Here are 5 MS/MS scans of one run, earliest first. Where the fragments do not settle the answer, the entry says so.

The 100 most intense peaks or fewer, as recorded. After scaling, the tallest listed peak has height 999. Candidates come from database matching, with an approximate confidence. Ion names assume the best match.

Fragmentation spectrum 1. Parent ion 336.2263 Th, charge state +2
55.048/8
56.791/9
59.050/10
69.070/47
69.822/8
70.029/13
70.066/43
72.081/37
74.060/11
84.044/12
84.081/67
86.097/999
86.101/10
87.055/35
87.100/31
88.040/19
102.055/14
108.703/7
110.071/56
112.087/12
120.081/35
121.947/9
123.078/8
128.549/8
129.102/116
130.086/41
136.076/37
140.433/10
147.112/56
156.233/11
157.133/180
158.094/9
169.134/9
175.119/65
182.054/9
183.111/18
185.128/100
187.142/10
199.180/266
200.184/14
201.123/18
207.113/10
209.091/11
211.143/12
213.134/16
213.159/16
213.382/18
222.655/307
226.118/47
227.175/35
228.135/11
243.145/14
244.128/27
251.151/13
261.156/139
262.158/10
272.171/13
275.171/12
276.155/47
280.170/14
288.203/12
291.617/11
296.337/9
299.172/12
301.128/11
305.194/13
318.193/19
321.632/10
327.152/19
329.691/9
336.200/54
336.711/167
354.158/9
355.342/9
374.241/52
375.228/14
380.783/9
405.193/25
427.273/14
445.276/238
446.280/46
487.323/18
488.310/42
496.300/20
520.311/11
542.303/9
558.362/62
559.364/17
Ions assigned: nothing assigned
Hits: unassigned
Precursor neutral mass: 670.438 Da

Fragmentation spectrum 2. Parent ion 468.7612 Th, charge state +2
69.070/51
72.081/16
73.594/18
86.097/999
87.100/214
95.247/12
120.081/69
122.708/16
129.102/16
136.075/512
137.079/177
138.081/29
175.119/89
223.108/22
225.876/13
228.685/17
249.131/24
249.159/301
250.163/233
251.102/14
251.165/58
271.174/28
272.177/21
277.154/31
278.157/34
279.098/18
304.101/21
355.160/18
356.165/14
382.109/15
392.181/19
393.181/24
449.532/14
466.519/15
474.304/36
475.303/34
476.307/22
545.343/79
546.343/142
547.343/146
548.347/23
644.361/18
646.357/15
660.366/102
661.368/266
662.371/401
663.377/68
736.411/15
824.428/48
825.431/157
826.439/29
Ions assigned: 175.12 is y1, 474.30 is y4, 545.34 is y5, 660.37 is y6, 277.15 is b2, 392.18 is b3, 271.17 is y2-NH3, 249.16 is a2, 251.10 is int(YD-CO), 279.10 is int(YD), 72.08 is imm V, 86.10 is imm L/I, 136.08 is imm Y, 87.10 is imm L/I iso1
Hits:
- IYDASVIR (confidence 0.50)
- something unlisted (confidence 0.50)
Precursor neutral mass: 935.508 Da

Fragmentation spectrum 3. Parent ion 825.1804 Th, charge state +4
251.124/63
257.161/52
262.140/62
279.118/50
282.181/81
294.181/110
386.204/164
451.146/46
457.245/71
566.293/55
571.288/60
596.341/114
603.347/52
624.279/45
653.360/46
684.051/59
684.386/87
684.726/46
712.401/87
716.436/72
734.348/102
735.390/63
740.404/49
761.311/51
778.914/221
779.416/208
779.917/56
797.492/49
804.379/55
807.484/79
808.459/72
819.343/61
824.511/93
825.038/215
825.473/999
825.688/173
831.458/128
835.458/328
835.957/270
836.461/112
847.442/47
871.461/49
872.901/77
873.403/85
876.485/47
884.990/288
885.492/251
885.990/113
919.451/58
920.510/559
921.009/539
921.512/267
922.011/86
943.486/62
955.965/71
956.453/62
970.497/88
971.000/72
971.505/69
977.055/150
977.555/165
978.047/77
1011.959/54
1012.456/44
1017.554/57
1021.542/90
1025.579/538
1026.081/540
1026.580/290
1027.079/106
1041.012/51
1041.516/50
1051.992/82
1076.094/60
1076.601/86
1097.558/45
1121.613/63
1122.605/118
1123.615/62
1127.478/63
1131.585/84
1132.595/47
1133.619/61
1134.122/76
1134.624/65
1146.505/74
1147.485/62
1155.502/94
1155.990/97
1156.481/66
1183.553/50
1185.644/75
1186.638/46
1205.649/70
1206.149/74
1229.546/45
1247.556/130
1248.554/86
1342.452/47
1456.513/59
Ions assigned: nothing assigned
Hits: no confident match
Precursor neutral mass: 3296.692 Da

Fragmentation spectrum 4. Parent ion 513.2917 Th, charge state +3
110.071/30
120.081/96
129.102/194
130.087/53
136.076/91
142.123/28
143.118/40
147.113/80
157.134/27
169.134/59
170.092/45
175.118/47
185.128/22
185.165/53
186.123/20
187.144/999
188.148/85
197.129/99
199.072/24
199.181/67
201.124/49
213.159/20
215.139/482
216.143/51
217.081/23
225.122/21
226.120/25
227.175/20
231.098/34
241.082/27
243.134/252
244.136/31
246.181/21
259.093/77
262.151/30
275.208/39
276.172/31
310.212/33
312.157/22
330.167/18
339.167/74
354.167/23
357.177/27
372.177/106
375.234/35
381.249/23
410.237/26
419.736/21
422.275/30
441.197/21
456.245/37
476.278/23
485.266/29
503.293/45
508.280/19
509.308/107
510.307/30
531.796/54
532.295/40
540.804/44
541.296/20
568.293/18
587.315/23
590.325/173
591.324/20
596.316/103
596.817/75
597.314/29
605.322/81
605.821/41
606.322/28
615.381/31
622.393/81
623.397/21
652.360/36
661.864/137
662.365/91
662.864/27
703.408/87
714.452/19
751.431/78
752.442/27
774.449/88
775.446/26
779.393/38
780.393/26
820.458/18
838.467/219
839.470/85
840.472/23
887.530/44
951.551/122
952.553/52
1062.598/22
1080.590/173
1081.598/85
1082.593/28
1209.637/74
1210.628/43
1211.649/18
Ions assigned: 147.11 is y1, 275.21 is y2, 422.28 is y3, 509.31 is y4, 622.39 is y5, 751.43 is y6, 838.47 is y7, 419.74 is y7++, 951.55 is y8, 476.28 is y8++, 1080.59 is y9, 540.80 is y9++, 1209.64 is y10, 605.32 is y10++, 661.86 is y11++, 215.14 is b2, 129.10 is y1-H2O, 130.09 is y1-NH3, 820.46 is y7-H2O, 531.80 is y9-H2O++, 596.32 is y10-H2O++, 197.13 is b2-H2O, 310.21 is b3-H2O, 568.29 is b5-H2O, 187.14 is a2, 199.07 is int(SE-H2O), 199.18 is int(LI-CO), 201.12 is int(LS), 217.08 is int(SE), 225.12 is int(IE-H2O), 227.18 is int(LI), 231.10 is int(EE-CO), 241.08 is int(EE-H2O), 243.13 is int(IE), 259.09 is int(EE), 276.17 is int(FK), 312.16 is int(ELS-H2O), 330.17 is int(ELS), 354.17 is int(IEE-H2O), 372.18 is int(IEE), 120.08 is imm F, 188.15 is a2 iso1, 216.14 is b2 iso1, 244.14 is int(IE) iso1, 510.31 is y4 iso1, 532.30 is y9-H2O++ iso1, 596.82 is y10-H2O++ iso1, 597.31 is y10-H2O++ iso2, 605.82 is y10++ iso1, 606.32 is y10++ iso2, 623.40 is y5 iso1, 662.37 is y11++ iso1, 662.86 is y11++ iso2, 839.47 is y7 iso1, 840.47 is y7 iso2, 952.55 is y8 iso1, 1081.60 is y9 iso1, 1082.59 is y9 iso2
Hits:
- TLIEELSELSFKK picked at isotope +1 (confidence 0.90)
Precursor neutral mass: 1536.853 Da (M+1 peak)

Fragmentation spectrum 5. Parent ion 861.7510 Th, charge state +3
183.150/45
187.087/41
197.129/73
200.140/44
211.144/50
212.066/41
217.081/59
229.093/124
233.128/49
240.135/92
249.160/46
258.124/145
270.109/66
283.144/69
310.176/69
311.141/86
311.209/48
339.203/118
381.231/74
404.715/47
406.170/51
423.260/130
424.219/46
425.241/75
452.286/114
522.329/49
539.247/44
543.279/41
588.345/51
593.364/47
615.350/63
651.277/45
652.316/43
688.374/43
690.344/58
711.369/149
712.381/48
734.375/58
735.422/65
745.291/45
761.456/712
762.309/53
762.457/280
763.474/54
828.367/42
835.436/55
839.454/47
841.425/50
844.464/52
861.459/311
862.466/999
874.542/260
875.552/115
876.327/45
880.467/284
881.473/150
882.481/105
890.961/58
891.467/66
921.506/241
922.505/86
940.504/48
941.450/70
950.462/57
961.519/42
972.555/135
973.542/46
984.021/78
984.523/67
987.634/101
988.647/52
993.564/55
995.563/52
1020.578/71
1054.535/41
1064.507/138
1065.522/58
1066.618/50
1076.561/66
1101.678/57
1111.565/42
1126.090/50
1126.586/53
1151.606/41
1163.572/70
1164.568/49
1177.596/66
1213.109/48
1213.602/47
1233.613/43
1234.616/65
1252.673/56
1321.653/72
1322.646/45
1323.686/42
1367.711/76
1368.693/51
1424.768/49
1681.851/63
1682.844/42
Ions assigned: 688.37 is y6, 835.44 is y7, 950.46 is y8, 1064.51 is y9, 1234.62 is y11, 1321.65 is y12, 258.12 is b2, 1163.57 is b11, 652.32 is y12-H2O++, 1164.57 is b11 iso1, 1322.65 is y12 iso1
Hits:
- AWFPYSLGPGSVSAVNDFNEANLK (confidence 0.90)
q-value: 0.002
Precursor neutral mass: 2582.231 Da
Probably mixed in: NDM[+15.9949]TDAVMFGPDGNNLLPAAVLYK [z=3] - 310.18 is y2, 423.26 is y3, 522.33 is y4, 761.46 is y7, 874.54 is y8, 987.63 is y9, 1101.68 is y10

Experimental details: In terms of species, the sample is from Maribacter sp. MAR_2009_72. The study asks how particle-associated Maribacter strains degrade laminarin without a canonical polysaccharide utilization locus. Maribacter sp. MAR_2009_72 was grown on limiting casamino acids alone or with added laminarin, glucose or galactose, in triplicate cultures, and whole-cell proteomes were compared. Experimental condition: strain: MAR_2009_72 (DSM 29384); material: cells; medium: HaHa_100V with 0.3 g/L casamino acids; treatment: galactose; dose: 2 g/L; time: harvest at OD600 0.25. Enzyme: trypsin. Run on Q Exactive HF, fragmented with HCD.